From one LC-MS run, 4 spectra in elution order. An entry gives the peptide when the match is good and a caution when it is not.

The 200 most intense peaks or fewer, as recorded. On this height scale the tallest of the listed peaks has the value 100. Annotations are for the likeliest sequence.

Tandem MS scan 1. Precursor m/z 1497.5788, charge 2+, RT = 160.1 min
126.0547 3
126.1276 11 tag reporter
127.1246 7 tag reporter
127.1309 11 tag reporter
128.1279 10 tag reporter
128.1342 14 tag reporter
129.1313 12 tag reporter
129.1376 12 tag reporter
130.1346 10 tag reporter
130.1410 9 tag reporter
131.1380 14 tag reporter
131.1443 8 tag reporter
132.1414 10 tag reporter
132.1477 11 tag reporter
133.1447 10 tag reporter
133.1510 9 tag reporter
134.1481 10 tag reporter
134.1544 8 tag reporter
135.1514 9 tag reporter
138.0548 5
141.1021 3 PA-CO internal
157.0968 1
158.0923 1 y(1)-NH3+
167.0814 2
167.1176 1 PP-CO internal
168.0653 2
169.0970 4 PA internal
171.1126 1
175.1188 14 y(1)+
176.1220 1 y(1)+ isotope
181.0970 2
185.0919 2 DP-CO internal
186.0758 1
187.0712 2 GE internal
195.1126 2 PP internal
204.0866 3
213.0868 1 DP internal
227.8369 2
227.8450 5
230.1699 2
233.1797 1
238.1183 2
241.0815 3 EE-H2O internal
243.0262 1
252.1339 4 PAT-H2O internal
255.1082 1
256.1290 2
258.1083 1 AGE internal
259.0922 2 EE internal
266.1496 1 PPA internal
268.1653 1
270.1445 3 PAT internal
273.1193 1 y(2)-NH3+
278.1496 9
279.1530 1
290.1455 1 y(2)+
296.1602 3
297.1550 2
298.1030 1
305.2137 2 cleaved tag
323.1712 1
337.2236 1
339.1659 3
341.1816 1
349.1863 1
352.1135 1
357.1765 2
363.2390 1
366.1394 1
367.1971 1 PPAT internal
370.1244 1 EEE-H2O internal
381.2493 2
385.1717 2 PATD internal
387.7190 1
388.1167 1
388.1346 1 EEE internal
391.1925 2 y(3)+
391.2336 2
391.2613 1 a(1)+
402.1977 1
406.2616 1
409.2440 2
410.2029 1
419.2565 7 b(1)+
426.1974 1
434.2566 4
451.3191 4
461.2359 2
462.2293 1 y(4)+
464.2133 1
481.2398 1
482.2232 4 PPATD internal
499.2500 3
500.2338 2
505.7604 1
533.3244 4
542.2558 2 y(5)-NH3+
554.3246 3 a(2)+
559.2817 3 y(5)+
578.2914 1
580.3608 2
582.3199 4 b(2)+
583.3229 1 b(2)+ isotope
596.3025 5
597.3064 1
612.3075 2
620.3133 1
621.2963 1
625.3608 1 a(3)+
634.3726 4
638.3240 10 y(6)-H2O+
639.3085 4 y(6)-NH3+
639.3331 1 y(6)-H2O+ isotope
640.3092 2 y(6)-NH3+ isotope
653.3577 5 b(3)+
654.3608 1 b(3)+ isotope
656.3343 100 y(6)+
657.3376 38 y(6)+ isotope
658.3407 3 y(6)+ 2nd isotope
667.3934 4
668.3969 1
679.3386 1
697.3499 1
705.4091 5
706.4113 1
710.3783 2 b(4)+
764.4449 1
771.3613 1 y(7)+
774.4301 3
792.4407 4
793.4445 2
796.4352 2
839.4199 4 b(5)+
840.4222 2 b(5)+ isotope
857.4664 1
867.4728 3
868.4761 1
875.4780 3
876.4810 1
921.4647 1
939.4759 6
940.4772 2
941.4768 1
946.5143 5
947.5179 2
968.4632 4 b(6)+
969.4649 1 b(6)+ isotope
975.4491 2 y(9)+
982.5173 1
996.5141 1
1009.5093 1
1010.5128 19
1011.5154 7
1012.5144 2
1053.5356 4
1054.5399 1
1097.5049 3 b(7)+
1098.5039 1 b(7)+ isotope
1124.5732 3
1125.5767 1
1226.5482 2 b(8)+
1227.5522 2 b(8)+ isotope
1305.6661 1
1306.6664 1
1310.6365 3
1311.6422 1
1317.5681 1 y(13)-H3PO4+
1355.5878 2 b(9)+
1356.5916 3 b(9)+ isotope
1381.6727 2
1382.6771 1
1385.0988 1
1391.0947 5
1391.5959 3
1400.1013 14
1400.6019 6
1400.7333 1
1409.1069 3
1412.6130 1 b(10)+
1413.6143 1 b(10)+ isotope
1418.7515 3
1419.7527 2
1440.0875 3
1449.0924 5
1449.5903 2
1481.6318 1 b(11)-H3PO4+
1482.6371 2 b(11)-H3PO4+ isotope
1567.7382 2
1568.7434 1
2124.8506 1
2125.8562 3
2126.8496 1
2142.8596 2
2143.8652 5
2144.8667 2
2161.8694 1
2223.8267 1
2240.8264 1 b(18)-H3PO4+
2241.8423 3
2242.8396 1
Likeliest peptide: [TMTpro]-NYAGEEEEEGS[Phospho]GSS[Phospho]EGFDPPATDR - tentative, 40%; alternatively [TMTpro]-NYAGEEEEEGS[Phospho]GS[Phospho]SEGFDPPATDR - speculative, 35%; alternatively [TMTpro]-NYAGEEEEEGSGS[Phospho]S[Phospho]EGFDPPATDR - speculative, 25%
The fragments leave the site open.
Species: Homo sapiens

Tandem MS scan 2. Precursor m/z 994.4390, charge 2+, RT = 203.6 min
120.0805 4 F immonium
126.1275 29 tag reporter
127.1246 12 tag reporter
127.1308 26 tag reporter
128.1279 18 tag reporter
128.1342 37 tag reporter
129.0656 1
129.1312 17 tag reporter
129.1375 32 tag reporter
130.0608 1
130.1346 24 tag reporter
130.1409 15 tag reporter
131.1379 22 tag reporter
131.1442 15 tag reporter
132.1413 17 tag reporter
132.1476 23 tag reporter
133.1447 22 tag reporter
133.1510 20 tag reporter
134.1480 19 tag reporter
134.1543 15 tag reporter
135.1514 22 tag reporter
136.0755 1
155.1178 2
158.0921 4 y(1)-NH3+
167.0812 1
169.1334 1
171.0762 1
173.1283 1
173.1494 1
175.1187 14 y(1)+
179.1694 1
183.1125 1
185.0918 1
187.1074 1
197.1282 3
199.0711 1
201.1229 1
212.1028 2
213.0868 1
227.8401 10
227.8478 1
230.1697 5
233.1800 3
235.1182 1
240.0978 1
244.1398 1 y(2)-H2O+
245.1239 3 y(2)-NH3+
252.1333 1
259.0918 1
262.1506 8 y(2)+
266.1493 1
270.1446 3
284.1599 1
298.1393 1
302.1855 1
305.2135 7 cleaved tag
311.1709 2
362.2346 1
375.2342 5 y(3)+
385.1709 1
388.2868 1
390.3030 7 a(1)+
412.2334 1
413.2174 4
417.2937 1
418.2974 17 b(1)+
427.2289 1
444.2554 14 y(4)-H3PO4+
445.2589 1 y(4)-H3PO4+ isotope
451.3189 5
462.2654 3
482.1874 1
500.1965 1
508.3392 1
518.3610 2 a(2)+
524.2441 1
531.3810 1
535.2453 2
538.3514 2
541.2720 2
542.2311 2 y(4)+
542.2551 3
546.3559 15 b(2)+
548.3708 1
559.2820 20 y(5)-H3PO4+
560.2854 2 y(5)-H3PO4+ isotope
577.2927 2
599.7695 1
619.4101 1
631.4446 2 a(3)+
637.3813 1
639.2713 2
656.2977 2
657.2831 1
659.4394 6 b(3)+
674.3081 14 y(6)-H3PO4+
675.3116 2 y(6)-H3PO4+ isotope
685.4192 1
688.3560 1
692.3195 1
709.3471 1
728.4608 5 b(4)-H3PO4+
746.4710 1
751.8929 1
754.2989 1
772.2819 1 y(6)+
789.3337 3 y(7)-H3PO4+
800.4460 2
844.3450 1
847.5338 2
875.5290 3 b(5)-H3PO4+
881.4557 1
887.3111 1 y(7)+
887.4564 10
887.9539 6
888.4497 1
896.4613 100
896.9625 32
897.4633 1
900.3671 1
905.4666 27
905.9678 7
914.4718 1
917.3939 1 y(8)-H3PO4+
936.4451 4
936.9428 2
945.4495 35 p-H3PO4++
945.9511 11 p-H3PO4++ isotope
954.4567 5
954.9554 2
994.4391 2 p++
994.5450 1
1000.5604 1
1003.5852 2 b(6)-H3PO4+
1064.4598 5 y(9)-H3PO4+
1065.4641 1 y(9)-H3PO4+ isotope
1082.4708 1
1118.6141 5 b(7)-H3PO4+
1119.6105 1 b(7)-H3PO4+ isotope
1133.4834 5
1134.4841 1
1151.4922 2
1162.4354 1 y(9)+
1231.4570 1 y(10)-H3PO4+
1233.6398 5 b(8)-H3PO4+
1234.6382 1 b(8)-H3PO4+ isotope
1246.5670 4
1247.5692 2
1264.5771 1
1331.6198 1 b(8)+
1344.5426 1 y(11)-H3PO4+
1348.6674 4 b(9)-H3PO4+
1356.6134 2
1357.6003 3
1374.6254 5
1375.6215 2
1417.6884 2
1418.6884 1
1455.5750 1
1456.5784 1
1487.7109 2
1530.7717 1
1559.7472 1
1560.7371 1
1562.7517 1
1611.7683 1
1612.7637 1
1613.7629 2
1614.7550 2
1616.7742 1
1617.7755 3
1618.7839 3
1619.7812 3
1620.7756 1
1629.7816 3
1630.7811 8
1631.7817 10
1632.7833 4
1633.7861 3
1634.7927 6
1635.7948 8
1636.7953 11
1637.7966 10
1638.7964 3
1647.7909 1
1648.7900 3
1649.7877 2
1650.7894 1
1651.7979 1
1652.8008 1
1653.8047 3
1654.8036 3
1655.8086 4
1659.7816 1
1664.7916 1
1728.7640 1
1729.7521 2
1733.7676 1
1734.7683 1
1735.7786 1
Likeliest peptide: [TMTpro]-LQLS[Phospho]FQDDDS[Phospho]ISR - firm, 99%
Formula: C72[13C]7H129N19[15N]2O34P2
Species: Homo sapiens
Order not shown by the fragments: F5-Q6

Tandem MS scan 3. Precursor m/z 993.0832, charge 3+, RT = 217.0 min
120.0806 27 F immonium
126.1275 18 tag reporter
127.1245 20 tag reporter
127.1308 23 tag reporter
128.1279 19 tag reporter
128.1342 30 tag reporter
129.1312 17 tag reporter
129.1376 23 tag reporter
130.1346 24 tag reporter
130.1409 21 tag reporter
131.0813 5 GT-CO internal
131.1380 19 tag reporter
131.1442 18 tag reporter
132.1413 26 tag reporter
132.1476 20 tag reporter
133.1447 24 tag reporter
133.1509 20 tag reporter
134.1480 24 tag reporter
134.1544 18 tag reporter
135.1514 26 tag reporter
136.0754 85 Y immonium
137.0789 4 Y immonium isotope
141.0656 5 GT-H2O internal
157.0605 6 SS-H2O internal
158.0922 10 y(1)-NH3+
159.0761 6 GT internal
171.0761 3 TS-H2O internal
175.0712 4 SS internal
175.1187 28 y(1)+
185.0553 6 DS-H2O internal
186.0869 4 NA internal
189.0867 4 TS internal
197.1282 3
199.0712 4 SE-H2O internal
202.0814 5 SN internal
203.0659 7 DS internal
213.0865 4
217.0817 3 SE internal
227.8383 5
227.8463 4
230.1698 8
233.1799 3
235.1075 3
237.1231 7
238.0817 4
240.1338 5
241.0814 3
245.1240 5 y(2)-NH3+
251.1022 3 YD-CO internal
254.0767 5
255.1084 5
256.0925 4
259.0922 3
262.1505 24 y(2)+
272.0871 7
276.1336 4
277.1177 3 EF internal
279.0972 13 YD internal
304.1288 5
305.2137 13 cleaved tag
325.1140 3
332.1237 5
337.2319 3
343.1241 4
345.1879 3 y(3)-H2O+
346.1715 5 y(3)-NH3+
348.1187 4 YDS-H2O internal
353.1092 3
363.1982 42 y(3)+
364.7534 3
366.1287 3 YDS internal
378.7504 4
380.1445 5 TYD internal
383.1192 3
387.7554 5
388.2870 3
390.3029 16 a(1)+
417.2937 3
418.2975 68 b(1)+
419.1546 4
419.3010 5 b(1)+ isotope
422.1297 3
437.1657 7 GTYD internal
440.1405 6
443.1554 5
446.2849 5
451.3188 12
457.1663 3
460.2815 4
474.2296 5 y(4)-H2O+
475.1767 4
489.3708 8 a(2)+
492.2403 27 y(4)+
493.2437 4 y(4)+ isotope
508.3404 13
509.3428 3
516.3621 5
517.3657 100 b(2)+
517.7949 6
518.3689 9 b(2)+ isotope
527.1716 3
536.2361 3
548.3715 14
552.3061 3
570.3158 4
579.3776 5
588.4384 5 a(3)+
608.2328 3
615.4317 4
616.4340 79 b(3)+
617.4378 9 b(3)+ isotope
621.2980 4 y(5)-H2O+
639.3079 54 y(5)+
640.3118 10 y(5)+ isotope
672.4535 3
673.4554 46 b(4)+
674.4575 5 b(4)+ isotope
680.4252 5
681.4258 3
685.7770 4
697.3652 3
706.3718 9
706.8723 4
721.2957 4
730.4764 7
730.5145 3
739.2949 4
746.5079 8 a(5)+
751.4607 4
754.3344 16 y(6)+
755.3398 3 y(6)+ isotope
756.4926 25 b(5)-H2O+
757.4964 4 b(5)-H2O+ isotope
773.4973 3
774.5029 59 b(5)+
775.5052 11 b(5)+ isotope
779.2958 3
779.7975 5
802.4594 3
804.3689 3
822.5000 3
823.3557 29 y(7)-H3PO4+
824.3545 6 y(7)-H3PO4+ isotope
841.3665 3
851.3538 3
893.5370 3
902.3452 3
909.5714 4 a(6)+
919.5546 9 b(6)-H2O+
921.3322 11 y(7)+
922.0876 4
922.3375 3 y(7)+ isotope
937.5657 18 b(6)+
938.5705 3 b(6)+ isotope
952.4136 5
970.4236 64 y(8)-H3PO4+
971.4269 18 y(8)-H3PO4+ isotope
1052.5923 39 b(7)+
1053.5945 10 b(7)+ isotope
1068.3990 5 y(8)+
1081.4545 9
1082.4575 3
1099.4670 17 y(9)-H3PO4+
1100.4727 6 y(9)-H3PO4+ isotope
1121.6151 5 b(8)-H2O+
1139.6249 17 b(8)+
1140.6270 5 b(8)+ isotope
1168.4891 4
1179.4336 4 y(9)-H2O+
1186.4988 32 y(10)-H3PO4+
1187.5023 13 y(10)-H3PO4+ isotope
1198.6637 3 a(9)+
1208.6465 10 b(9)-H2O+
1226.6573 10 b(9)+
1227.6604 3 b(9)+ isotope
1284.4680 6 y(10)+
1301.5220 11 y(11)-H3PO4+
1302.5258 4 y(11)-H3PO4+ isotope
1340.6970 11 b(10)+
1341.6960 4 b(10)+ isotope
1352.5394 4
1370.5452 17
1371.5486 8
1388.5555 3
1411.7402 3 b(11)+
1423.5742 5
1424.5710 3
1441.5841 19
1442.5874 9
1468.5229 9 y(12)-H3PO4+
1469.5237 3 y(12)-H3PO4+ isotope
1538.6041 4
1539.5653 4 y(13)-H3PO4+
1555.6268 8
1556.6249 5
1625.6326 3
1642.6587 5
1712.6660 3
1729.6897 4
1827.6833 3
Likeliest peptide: [TMTpro]-LVVGTYDSSNAS[Phospho]DSEFS[Phospho]DFETSR - firm, 99%
Formula: C114[13C]7H184N28[15N]2O53P2
Species: Homo sapiens
Order not shown by the fragments: S12-D13, S14-E15

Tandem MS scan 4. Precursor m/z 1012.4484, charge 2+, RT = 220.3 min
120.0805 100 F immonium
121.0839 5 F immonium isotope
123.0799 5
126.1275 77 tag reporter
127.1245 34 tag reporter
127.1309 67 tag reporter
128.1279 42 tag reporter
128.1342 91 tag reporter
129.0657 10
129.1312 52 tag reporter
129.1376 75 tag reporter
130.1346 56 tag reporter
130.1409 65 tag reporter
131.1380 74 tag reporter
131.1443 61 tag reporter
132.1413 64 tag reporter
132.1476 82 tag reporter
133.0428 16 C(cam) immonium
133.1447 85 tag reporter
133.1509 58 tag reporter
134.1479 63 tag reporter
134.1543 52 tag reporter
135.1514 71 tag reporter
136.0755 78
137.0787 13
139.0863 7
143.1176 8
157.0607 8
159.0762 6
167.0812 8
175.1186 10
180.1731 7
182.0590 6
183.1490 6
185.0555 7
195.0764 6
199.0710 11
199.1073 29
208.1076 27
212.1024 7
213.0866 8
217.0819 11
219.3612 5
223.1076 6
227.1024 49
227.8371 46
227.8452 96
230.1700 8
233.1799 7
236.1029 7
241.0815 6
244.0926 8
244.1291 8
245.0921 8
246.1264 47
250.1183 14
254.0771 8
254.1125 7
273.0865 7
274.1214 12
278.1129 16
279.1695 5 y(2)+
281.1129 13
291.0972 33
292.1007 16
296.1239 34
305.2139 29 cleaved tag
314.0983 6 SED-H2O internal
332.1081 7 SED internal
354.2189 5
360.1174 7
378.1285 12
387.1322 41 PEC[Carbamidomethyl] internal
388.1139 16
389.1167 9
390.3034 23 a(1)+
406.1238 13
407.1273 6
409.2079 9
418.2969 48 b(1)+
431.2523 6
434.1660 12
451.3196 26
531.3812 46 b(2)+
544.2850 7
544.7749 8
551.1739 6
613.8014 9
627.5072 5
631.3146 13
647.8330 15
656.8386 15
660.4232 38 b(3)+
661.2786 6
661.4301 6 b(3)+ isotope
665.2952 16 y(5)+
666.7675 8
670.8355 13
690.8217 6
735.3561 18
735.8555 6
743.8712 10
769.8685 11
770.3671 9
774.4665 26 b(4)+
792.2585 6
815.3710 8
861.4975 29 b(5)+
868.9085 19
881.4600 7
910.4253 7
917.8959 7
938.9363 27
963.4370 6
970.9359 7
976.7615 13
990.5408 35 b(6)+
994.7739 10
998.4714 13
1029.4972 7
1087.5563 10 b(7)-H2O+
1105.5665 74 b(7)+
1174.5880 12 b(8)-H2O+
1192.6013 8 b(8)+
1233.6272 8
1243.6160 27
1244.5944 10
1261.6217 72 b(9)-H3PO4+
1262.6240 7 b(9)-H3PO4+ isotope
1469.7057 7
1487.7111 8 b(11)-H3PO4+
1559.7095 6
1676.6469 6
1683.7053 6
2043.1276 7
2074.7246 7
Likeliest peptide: [TMTpro]-ILENSEDSS[Phospho]PEC[Carbamidomethyl]LF - firm, 98%
Formula: C77[13C]7H132N17[15N]2O34PS
Species: Homo sapiens
Order not shown by the fragments: P10-C12, L13-F14

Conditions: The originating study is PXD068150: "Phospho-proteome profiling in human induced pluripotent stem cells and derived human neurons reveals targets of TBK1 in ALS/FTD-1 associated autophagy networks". Source species: Homo sapiens. Sample details: method: TMTpro 18-plex, Orbitrap HCD MS2. Digestion protease: trypsin. Fragmented using HCD.